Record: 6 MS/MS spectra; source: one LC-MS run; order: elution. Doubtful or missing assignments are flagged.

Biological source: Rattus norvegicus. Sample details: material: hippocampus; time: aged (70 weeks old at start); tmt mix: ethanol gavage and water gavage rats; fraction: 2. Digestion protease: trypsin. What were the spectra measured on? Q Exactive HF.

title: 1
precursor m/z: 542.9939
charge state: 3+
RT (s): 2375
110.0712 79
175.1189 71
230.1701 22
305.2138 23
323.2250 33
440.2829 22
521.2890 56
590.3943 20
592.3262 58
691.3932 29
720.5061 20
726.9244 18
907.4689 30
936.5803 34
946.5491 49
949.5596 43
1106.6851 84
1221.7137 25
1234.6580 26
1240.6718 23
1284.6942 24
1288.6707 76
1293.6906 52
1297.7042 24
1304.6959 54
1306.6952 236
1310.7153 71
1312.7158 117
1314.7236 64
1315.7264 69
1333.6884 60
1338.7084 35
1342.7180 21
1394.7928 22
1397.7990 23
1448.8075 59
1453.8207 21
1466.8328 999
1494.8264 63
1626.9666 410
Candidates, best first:
  [+304.2071]-TN[+0.9840]AVSEIK[+304.2071]R, highly likely, 90%
Modified residues: a TMTpro tag on the N-terminus, deamidation on N2 and a TMTpro tag on K8; Precursor error: +0.1 ppm; Intensity explained: 27%; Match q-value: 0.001; From protein: Drebrin-like protein (Dbnl, Q9JHL4); Taxon: Rattus norvegicus
Labelled peaks: prec = 1626.9666 | y7 = 1106.6851 | y1 = 175.1189 | b3 = 592.3262 | b2 = 521.2890 | y5 = 936.5803 | b6 = 907.4689 | b4 = 691.3932 | y8 = 1221.7137 | intact tag = 305.2138 | y3 = 720.5061 | y2-NH3 = 590.3943 | b8(2+) = 726.9244

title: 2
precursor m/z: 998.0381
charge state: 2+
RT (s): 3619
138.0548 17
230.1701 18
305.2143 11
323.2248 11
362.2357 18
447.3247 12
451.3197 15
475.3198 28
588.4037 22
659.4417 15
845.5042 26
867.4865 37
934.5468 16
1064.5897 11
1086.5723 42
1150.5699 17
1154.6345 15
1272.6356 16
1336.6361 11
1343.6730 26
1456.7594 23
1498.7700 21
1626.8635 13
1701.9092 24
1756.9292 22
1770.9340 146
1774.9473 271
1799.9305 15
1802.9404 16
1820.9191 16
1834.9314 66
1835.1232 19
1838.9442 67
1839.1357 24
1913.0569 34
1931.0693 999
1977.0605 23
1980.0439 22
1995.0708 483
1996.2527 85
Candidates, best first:
  [+304.2071]-GILAADESVGSM[+15.9949]AK[+304.2071] with a sodium ion in place of a proton (+21.982 Da); the site is not settled, about even, 40%
Labelled peaks: prec = 1995.0708 | y8-CH4SO = 1086.5723 | b2 = 475.3198 | y11-CH4SO = 1343.6730 | b6 = 845.5042 | y12-CH4SO = 1456.7594 | b3 = 588.4037 | b1 = 362.2357 | y8 = 1150.5699 | y10-CH4SO = 1272.6356 | y1 = 451.3197 | b4 = 659.4417 | a2 = 447.3247 | intact tag = 305.2143 | y10 = 1336.6361

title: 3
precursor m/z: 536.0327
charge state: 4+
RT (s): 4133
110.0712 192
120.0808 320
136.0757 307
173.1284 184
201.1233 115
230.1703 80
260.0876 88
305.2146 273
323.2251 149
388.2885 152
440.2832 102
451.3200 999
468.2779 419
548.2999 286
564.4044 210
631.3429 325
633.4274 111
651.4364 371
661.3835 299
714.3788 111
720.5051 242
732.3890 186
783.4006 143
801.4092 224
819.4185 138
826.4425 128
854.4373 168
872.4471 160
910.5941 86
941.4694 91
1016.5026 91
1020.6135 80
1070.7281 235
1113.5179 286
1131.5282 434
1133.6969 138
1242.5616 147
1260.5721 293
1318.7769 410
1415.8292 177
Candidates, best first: unassigned

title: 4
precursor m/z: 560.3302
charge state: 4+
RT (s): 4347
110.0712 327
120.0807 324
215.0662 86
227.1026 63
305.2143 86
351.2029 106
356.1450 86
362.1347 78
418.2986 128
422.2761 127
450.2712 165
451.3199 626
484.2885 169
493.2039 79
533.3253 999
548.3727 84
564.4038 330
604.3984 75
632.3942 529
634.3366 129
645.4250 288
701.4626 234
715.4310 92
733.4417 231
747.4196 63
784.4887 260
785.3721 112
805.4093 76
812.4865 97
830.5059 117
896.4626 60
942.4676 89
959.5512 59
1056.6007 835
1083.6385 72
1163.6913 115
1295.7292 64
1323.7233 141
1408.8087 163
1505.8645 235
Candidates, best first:
  [+304.2071]-LDVTPLT[-18.0106]GVPEEHIK[+304.2071], highly likely, 85%
Modified residues: a TMTpro tag on the N-terminus, dehydration on T7 and a TMTpro tag on K15; Precursor error: +0.0 ppm; Intensity explained: 71%; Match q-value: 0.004; From protein: NADH dehydrogenase [ubiquinone] iron-sulfur protein 4, mitochondrial (Ndufs4, Q5XIF3); Taxon: Rattus norvegicus
Labelled peaks: b2 = 533.3253 | y6 = 1056.6007 | y1 = 451.3199 | b3 = 632.3942 | y2 = 564.4038 | imm H = 110.0712 | y11 = 1505.8645 | y3 = 701.4626 | b4 = 733.4417 | internal PLT[-18.0106]GV = 450.2712 | b11 = 1408.8087 | b1 = 418.2986 | internal PLT[-18.0106]G = 351.2029 | b5-H2O = 812.4865 | b4-H2O = 715.4310 | internal PEE = 356.1450 | intact tag = 305.2143 | internal PEEH = 493.2039 | a3 = 604.3984 | b8 = 1083.6385 | y9 = 1295.7292 | internal PE = 227.1026 | y5 = 959.5512

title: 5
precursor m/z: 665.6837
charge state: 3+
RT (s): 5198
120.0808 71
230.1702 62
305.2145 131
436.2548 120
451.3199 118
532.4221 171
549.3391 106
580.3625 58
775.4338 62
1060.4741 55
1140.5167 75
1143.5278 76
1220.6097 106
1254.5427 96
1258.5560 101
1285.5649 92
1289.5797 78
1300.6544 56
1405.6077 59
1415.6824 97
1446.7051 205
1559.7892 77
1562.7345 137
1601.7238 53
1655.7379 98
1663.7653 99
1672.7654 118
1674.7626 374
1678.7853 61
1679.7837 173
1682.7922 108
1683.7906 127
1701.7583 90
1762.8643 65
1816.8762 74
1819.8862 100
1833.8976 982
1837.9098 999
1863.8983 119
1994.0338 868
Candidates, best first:
  [+304.2071]-MLPELFQDDEK[+304.2071] with a sodium ion in place of a proton (+21.982 Da) (unlocalised), highly likely, 90%
From protein: Unconventional myosin-Va (Myo5a, Q9QYF3); Taxon: Rattus norvegicus
Labelled peaks: y9 = 1446.7051 | intact tag = 305.2145 | b1 = 436.2548 | y1 = 451.3199 | y7 = 1220.6097 | b2 = 549.3391 | b9 = 1415.6824 | y10 = 1559.7892 | imm F = 120.0808 | b4 = 775.4338 | y2 = 580.3625 | b8 = 1300.6544

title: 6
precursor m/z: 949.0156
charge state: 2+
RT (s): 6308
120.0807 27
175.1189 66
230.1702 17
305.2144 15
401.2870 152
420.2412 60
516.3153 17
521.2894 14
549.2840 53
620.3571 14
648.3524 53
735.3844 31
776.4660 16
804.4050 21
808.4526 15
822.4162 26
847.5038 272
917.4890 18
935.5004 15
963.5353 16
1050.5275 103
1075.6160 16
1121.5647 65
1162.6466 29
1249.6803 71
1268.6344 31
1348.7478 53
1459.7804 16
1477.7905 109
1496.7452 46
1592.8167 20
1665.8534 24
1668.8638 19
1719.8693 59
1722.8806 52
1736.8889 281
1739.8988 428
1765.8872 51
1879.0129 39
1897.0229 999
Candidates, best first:
  [+304.2071]-DEVSSLDAFLDLIR, almost certain, 99%
Modified residues: a TMTpro tag on the N-terminus; Precursor error: +0.1 ppm; Intensity explained: 70%; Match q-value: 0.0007
Labelled peaks: prec = 1897.0229 | y7 = 847.5038 | y3 = 401.2870 | y13 = 1477.7905 | b7 = 1050.5275 | y11 = 1249.6803 | y1 = 175.1189 | b8 = 1121.5647 | b1 = 420.2412 | y12 = 1348.7478 | b2 = 549.2840 | b3 = 648.3524 | b11 = 1496.7452 | b9 = 1268.6344 | b4 = 735.3844 | y10 = 1162.6466 | imm F = 120.0807 | b5 = 822.4162 | b5-H2O = 804.4050 | b6-H2O = 917.4890 | y4 = 516.3153 | y6 = 776.4660 | y9 = 1075.6160 | y13-H2O = 1459.7804 | intact tag = 305.2144 | b6 = 935.5004 | a2 = 521.2894 | a3 = 620.3571